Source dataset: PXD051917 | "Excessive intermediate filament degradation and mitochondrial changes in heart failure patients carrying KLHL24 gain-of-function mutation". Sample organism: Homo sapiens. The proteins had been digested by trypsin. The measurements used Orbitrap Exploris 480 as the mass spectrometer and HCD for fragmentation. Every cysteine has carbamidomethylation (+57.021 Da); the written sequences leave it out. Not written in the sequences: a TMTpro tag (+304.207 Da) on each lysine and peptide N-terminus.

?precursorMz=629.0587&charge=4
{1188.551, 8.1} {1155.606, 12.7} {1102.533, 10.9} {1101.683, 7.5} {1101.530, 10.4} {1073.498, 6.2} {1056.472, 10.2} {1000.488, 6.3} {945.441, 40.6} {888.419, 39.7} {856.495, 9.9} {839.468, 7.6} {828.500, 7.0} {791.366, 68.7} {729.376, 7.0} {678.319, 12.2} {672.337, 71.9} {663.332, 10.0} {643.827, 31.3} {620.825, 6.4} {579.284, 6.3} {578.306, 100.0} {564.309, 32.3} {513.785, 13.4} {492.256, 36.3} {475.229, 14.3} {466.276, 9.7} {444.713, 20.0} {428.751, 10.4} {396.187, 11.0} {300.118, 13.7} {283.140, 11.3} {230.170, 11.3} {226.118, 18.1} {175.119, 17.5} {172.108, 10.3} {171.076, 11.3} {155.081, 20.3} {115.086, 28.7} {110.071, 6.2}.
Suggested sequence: RGPP[Oxidation]GAP[Oxidation]GEMGPQGPP[Oxidation]GEP[Oxidation]GFR
Estimated confidence: 70%
Neutral mass: 2512.206 Da
Fragment ions:
| m/z | ion |
|---|---|
| 175.119 | y1 +R |
| 492.256 | y4 +P[Oxidation]GF |
| 678.319 | y6 +GE |
| 791.366 | y7 +P[Oxidation] |
| 396.187 | y7++ |
| 888.419 | y8 +P |
| 444.713 | y8++ |
| 945.441 | y9 +G |
| 1073.498 | y10 +Q |
| 856.495 | b6 |
| 428.751 | b6++ |
| 513.785 | b8++ +P[Oxidation]G |
| 1155.606 | b9 +E |
| 578.306 | b9++ |
| 643.827 | b10++ +M |
| 672.337 | b11++ +G |
| 475.229 | y4-NH3 |
| 1056.472 | y10-NH3 |
| 839.468 | b6-NH3 |
| 663.332 | b11-H2O++ |
| 828.500 | a6 |
| 155.081 | int GP |
| 171.076 | int P[Oxidation]G |
| 226.118 | int PQ |
| 283.140 | int GPQ |
| 300.118 | int P[Oxidation]GE |